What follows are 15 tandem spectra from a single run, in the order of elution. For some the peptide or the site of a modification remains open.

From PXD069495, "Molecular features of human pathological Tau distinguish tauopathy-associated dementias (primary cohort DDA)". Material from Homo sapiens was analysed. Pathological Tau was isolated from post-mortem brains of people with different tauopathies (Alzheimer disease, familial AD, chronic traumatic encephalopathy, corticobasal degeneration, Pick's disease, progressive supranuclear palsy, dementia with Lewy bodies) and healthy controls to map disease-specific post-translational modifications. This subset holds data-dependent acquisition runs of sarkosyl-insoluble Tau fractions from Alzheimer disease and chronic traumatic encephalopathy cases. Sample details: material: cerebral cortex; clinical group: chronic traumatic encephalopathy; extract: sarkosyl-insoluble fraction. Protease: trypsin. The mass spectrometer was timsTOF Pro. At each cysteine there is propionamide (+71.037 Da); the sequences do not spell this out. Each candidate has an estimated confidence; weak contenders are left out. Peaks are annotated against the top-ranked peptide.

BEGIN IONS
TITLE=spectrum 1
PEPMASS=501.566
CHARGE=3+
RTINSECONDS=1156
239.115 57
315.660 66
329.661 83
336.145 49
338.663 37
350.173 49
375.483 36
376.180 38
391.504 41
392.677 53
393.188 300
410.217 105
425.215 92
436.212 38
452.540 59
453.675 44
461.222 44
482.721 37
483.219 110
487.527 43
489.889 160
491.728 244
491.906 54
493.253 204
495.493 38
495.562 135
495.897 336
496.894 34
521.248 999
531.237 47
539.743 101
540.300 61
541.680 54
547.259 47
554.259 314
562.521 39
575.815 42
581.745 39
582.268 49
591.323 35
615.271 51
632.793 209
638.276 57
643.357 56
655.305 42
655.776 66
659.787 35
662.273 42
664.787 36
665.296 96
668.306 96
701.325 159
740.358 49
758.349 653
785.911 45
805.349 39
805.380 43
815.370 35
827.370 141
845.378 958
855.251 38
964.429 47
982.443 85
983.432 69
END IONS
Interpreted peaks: no ion series assigned
Rank 1: no reliable match

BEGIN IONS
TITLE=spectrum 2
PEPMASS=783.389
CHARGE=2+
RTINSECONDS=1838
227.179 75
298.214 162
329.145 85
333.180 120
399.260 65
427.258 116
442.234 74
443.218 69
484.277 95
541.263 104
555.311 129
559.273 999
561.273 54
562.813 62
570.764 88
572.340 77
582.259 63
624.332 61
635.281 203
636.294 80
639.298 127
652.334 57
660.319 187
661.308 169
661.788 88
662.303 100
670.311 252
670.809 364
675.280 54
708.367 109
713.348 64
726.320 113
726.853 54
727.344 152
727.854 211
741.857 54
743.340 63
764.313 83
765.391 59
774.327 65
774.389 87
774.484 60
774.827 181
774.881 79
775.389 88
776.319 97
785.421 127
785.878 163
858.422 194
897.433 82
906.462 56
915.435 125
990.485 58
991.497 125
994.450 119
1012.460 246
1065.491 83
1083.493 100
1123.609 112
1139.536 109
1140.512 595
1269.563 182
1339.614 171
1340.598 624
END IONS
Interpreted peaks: no ion series assigned
Rank 1: no peptide assigned

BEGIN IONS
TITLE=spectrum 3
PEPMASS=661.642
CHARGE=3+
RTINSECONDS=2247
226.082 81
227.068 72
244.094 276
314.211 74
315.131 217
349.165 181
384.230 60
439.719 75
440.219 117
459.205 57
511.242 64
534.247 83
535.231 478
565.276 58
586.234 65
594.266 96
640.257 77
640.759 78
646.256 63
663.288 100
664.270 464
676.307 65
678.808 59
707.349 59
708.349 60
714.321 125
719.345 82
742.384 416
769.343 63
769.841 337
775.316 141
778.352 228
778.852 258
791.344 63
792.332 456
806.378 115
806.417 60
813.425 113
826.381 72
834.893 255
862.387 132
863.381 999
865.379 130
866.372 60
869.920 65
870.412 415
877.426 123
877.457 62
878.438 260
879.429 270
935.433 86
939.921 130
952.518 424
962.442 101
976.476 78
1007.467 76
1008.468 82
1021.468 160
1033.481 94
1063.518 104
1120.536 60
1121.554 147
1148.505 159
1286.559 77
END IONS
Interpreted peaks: 349.165: y2; 535.231: y4; 664.270: y5; 792.332: y6; 863.381: y7; 962.442: y8; 1033.481: y9; 1148.505: y10; 678.808: y12 2+; 714.321: y13 2+; 778.352: y14 2+; 834.893: y15 2+; 870.412: y16 2+; 244.094: b2; 315.131: b3; 1021.468: b10; 511.242: b10 2+; 1120.536: b11; 646.256: y5-H2O; 775.316: y6-NH3; 769.343: y14-H2O 2+; 769.841: y14-NH3 2+; 826.381: y15-NH3 2+; 226.082: b2-H2O; 227.068: b2-NH3; 778.852: y14 2+ isotope
Rank 1: NEAIQAAHDAVAQEGQ[Deamidated]CR
Estimated confidence: good
Chemical formula: C79H127N27O31S; Bonds covered: 13 of 17; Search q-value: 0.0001; Protein match: Ubiquitin carboxyl-terminal hydrolase isozyme L1 (UCHL1, P09936); Protein positions: 136-153; Protein's organism: Homo sapiens

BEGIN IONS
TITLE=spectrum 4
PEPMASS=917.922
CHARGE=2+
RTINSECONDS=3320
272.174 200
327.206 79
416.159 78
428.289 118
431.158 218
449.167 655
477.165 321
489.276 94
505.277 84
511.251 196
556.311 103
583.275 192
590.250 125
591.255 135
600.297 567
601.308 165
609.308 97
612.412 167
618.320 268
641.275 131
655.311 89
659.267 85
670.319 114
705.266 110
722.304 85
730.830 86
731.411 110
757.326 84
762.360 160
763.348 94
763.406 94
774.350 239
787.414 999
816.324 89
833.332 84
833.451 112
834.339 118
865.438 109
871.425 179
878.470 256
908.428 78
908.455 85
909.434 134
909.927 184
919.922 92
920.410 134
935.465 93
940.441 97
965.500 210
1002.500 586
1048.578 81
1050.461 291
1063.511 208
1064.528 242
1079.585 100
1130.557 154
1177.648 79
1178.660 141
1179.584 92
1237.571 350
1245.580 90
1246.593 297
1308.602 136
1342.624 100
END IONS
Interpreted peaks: 489.276: y4; 618.320: y5; 731.411: y6; 1002.500: y8; 1130.557: y9; 1245.580: y10; 477.165: b4; 590.250: b5; 705.266: b6; 833.332: b7; 449.167: a4
Rank 1: T[Dehydrated]DDYLDQPCLETVNR
Estimated confidence: tentative
Competing matches: TD[Dehydrated]DYLDQPCLETVNR (speculative); TDD[Dehydrated]YLDQPCLETVNR (speculative)
Same sequence; the site is what is uncertain.
Protein match: Rab GDP dissociation inhibitor alpha (GDI1, P31150); Protein positions: 194-208; Protein's organism: Homo sapiens

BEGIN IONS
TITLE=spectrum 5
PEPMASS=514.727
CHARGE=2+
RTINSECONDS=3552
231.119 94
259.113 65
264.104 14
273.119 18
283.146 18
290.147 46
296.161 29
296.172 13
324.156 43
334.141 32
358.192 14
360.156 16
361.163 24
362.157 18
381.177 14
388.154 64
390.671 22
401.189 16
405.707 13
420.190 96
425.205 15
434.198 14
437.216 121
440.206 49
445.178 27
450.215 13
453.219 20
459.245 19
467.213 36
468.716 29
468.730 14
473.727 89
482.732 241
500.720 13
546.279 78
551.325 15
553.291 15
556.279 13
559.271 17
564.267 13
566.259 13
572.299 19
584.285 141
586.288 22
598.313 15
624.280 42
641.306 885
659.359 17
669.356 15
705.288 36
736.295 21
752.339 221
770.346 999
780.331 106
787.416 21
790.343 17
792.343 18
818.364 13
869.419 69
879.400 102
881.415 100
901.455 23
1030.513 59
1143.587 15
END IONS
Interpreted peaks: 290.147: y2; 437.216: y3; 584.285: y4; 641.306: y5; 770.346: y6; 869.419: y7; 259.113: b2; 388.154: b3; 445.178: b4; 273.119: y2-NH3; 420.190: y3-NH3; 624.280: y5-NH3; 752.339: y6-H2O; 231.119: a2; 360.156: a3; 334.141: EGF internal
Rank 1: [Formyl]-MVEGFFDR
Estimated confidence: good
Chemical formula: C46H65N11O14S; Bonds covered: 6 of 7; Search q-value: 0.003

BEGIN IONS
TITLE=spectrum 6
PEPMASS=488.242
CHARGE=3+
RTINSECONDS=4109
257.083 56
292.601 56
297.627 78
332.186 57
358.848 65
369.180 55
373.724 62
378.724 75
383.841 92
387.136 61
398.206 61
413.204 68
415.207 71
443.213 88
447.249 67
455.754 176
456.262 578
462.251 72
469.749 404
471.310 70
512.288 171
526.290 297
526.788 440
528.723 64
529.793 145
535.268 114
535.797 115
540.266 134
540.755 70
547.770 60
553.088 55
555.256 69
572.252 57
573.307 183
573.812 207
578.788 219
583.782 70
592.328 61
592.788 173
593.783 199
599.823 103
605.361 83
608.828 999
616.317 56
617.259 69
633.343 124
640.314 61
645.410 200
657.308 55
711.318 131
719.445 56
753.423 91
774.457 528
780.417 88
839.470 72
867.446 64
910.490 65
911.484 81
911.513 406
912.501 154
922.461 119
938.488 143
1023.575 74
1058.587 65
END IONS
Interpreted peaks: 645.410: y5; 774.457: y6; 911.513: y7; 456.262: y7 2+; 1058.587: y8; 529.793: y8 2+; 573.307: y9 2+; 608.828: y10 2+; 592.788: b10 2+; 378.724: y6-H2O 2+; 447.249: y7-H2O 2+; 599.823: y10-H2O 2+; 387.136: b4-H2O; 583.782: b10-H2O 2+; 640.314: b11-H2O 2+; 573.812: y9 2+ isotope
Rank 1: DMASFHERPIIF
Estimated confidence: firm
Chemical formula: C67H99N17O18S; Bonds covered: 7 of 11; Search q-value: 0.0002; Protein match: NADP-dependent malic enzyme, mitochondrial (ME3, Q16798); Protein positions: 428-439; Protein's organism: Homo sapiens

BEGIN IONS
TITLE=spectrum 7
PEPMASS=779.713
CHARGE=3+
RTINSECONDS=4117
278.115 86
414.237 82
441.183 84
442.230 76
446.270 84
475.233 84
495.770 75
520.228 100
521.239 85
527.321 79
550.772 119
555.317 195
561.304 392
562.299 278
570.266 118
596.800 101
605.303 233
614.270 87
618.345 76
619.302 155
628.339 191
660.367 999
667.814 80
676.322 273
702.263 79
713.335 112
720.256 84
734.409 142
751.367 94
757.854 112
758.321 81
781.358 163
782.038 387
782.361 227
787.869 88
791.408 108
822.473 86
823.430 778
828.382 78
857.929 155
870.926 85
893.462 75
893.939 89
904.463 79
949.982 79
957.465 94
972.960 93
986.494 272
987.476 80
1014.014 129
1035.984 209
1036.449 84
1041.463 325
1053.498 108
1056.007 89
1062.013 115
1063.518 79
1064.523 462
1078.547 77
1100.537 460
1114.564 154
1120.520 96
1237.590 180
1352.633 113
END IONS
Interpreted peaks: 446.270: y4; 561.304: y5; 660.367: y6; 823.430: y7; 986.494: y8; 1100.537: y9; 550.772: y9 2+; 1062.013: y19 2+; 1041.463: b10; 521.239: b10 2+; 1237.590: b12; 619.302: b12 2+; 676.322: b13 2+; 757.854: b14 2+; 1053.498: y19-NH3 2+; 1120.520: b11-H2O; 667.814: b13-NH3 2+; 278.115: NY internal
Rank 1: VDGLM[Oxidation]IHSGDPVNYYVDTAVR
Estimated confidence: good
Chemical formula: C102H157N27O34S; Bonds covered: 8 of 20; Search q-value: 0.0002; Protein match: Small ribosomal subunit protein uS3 (RPS3, P23396); Protein positions: 153-173; Protein's organism: Homo sapiens

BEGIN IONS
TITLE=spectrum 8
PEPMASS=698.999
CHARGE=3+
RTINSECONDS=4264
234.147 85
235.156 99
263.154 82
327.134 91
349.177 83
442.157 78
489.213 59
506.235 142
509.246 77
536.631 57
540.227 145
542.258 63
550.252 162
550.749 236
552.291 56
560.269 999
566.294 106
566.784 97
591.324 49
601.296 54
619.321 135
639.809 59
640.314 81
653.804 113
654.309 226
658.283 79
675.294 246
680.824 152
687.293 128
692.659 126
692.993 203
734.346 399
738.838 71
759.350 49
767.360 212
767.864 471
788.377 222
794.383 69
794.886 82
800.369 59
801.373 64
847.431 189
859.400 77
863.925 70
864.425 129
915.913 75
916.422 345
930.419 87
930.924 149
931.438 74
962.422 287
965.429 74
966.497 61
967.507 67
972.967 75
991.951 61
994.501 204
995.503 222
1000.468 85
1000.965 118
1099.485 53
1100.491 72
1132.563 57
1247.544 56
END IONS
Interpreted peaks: 234.147: y2; 349.177: y3; 560.269: y5; 675.294: y6; 788.377: y7; 962.422: y8; 1099.485: y9; 550.252: y9 2+; 794.383: y13 2+; 654.309: b10 2+; 931.438: b15 2+; 542.258: y5-H2O; 759.350: b12-H2O 2+; 692.993: p-H2O 3+; 327.134: DPN internal; 442.157: DPND internal; 540.227: HCID internal; 794.886: y13 2+ isotope; 1100.491: y9 isotope
Rank 1: HLNE[Methyl]IDLFHCIDPNDSK
Estimated confidence: tentative
Competing matches: HLNEID[Methyl]LFHCIDPNDSK (speculative)
Same sequence; the site is what is uncertain.

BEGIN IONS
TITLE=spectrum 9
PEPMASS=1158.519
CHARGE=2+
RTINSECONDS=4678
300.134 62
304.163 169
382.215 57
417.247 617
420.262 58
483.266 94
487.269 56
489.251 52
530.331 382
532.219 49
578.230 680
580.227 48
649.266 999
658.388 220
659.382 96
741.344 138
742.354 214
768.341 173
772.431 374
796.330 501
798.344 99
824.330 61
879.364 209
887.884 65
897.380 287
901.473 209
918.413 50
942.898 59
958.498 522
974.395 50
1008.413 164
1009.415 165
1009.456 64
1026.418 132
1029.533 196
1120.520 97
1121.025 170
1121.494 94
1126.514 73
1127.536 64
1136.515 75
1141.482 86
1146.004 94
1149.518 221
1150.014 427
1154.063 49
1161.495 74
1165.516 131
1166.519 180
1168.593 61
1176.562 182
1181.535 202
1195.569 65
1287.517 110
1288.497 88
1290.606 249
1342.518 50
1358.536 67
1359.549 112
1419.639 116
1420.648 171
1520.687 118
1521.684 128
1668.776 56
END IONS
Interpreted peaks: 304.163: y2; 417.247: y3; 530.331: y4; 658.388: y5; 772.431: y6; 901.473: y7; 958.498: y8; 1029.533: y9; 1287.517: b10; 1358.536: b11; 1149.518: p-H2O 2+; 1150.014: p-NH3 2+
Rank 1: [Formyl]-LCYDAFTENMAGENQLLER
Estimated confidence: speculative
Competing matches: LCYDAFT[Formyl]ENMAGENQLLER (speculative)
Same sequence; the site is what is uncertain.

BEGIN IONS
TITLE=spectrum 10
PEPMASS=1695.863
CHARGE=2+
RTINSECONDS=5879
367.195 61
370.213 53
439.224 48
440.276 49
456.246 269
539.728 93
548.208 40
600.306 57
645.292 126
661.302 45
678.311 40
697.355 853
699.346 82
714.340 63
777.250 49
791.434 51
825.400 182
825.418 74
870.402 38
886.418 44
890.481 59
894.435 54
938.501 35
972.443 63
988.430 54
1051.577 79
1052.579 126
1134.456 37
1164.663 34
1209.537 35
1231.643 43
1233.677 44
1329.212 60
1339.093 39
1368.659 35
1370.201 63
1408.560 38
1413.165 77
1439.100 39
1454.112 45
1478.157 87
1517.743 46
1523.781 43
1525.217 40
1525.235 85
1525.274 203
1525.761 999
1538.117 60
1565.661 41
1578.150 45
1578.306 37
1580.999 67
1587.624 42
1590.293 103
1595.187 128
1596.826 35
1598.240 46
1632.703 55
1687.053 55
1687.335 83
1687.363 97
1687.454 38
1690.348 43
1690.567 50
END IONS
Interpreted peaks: 456.246: y4; 600.306: y6; 697.355: y7; 825.418: y8; 938.501: y9; 1051.577: y10; 1164.663: y11; 1525.761: y28 2+; 1231.643: b11; 439.224: y4-NH3; 890.481: y17-NH3 2+; 1687.335: p-NH3 2+; 678.311: PPPEQE internal
Rank 1: VLQPPPEQENVQ[Deamidated]YAGLDFEAILLQPGSPPDK
Estimated confidence: speculative
Competing matches: VLQPPPEQENVQYAGLDFEAILLQPGSPPDK via the M+1 peak (speculative); VLQPPPEQEN[Deamidated]VQYAGLDFEAILLQPGSPPDK (speculative); VLQPPPEQ[Deamidated]ENVQYAGLDFEAILLQPGSPPDK (speculative)

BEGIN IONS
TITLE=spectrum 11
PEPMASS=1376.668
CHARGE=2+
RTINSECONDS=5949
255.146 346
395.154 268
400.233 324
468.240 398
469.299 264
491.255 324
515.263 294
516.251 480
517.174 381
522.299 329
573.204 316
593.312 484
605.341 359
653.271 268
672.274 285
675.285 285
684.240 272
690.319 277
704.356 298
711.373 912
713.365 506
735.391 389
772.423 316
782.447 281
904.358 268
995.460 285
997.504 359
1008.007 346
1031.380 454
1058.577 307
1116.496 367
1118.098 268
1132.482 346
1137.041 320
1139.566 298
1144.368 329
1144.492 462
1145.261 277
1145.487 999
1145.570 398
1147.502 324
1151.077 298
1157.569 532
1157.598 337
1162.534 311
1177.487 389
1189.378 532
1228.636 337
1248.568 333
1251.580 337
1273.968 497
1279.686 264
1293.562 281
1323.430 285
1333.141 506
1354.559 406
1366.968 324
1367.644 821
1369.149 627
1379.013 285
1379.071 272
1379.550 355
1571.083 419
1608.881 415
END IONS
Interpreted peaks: 400.233: y3; 515.263: y4; 711.373: y6; 1157.569: y10; 1608.881: y14; 573.204: b4; 672.274: b5; 1144.492: b9; 1139.566: y10-H2O; 1116.496: a9; 1367.644: p-H2O 2+
Rank 1: MYS[Formyl]YVTEELPQLINANFPVDPQR
Estimated confidence: speculative
Competing matches: [Formyl]-MYSYVTEELPQLINANFPVDPQR (speculative)
Same sequence; the site is what is uncertain.

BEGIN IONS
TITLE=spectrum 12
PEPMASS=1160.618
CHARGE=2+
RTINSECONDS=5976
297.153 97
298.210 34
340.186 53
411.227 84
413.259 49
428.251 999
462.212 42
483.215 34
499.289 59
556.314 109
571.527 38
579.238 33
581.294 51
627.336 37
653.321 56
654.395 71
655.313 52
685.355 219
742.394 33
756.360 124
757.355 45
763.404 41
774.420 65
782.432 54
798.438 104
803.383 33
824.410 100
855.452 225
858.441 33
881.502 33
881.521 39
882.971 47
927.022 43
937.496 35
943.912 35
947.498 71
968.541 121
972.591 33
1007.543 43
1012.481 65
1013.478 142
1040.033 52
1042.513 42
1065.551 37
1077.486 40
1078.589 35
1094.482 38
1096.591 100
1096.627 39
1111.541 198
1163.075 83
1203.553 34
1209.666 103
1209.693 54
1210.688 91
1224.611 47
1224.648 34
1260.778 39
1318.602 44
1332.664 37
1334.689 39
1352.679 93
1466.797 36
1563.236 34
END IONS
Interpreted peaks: 428.251: y4; 499.289: y5; 556.314: y6; 685.355: y7; 798.438: y8; 855.452: y9; 968.541: y10; 1096.591: y11; 1209.693: y12; 756.360: b6; 1012.481: b9; 1111.541: b10; 1224.611: b11; 1352.679: b12; 411.227: y4-NH3; 1078.589: y11-H2O; 1334.689: b12-H2O; 340.186: PLE internal
Rank 1: CLPLEEGQAVLQLGIEGAPQAL
Estimated confidence: firm
Chemical formula: C102H170N26O33S; Bonds covered: 11 of 21; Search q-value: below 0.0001; Protein match: Protein-tyrosine kinase 2-beta (PTK2B, Q14289); Protein positions: 310-331; Protein's organism: Homo sapiens

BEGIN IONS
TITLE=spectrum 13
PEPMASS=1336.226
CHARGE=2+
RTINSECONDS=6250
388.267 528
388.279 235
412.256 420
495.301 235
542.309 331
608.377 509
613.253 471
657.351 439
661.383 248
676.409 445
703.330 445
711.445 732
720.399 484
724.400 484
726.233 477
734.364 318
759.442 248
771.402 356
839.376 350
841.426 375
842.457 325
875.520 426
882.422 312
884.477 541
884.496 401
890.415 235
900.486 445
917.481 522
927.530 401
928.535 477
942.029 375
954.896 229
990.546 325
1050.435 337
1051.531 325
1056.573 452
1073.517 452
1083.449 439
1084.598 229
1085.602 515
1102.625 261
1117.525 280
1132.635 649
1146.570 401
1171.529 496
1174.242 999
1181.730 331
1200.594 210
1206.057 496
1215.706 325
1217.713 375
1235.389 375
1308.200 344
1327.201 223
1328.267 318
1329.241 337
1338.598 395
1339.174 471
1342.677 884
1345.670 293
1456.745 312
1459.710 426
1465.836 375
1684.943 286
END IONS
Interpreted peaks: 711.445: y6; 927.530: y8; 1342.677: y11; 1056.573: y18 2+; 412.256: b4; 1102.625: b10; 1215.706: b11; 1465.836: b13; 771.402: b7-H2O; 884.496: b8-H2O; 1084.598: b10-H2O; 1085.602: b10-NH3; 1327.201: p-NH3 2+; 928.535: y8 isotope
Rank 1: NAILFETISLIIHYDSEPNLLVR via the M+1 peak
Estimated confidence: speculative

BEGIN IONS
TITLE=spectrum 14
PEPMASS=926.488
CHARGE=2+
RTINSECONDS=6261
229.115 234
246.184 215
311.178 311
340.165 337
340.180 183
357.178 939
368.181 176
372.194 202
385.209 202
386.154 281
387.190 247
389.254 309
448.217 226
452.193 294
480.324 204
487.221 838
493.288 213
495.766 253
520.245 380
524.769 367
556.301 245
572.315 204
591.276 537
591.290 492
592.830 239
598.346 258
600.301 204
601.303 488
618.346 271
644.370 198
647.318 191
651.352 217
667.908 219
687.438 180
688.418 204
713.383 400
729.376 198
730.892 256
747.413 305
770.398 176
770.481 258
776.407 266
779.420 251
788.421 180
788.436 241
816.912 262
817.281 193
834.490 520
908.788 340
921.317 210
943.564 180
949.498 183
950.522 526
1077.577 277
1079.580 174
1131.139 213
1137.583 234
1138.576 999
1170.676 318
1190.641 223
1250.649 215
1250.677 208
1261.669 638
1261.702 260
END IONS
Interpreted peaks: 389.254: y3; 834.490: y7; 1077.577: y9; 1261.702: y11; 357.178: b3; 520.245: b4; 591.276: b5
Rank 1: [Formyl]-NTIYAALQDFAQVTLR
Estimated confidence: good
Chemical formula: C83H130N22O26; Bonds covered: 6 of 15; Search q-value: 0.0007; Protein match: Cytoplasmic FMR1-interacting protein 2 (CYFIP2, Q96F07); Protein positions: 477-492; Protein's organism: Homo sapiens

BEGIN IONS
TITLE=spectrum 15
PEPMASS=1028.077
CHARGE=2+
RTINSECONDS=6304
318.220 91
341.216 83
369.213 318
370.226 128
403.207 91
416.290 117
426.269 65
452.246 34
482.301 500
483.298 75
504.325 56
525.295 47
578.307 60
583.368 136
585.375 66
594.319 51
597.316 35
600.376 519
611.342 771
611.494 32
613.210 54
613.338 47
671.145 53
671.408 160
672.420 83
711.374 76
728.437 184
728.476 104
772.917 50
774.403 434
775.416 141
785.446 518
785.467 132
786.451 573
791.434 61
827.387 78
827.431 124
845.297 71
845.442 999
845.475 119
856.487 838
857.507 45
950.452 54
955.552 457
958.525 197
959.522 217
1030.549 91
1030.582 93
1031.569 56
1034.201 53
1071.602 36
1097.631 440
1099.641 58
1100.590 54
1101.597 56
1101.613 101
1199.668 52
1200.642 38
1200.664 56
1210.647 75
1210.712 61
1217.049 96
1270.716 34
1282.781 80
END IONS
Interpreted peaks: 416.290: y4; 600.376: y6; 671.408: y7; 728.437: y8; 785.446: y9; 856.487: y10; 955.552: y11; 1097.631: y13; 1210.712: y14; 369.213: b3; 482.301: b4; 611.342: b5; 774.403: b6; 845.442: b7; 958.525: b8; 1100.590: b10; 1199.668: b11; 1270.716: b12; 594.319: b5-NH3; 827.431: b7-H2O; 341.216: a3; 959.522: b8 isotope; 1101.597: b10 isotope; 1200.664: b11 isotope
Rank 1: [Formyl]-LVQIEYALAAVAGGAPSVGIK
Estimated confidence: good
Chemical formula: C94H155N23O28; Bonds covered: 13 of 20; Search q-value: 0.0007; Protein match: Proteasome subunit alpha type-2 (PSMA2, P25787); Protein positions: 19-39; Protein's organism: Homo sapiens